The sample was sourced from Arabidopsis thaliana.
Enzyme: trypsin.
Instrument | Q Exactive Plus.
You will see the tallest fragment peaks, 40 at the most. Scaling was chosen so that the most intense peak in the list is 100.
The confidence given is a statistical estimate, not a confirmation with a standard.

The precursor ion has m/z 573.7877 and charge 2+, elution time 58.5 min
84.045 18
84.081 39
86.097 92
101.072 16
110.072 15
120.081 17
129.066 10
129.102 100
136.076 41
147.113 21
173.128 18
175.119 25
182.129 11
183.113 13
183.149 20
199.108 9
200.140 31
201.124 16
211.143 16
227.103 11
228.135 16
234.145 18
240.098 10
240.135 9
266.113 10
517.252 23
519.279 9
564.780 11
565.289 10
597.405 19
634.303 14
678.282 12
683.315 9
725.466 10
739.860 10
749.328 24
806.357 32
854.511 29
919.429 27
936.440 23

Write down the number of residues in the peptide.
11 residues in total.

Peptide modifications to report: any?
Yes, the peptide bears deamidation on N6.

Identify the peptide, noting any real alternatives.
1. QVIGDN(deam)GLDSK (99%)

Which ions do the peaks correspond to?
immonium Q-NH3	84.045
immonium K-NH3	84.081
immonium L/I	86.097
a1+	101.072
y1-H2O+	129.102
y1+	147.113
a2+	200.140
b2+	228.135
y2+	234.145
y5+	519.279
precursor-H2O++	564.780
y6+	634.303
y7+	749.328
y8+	806.357
y9+	919.429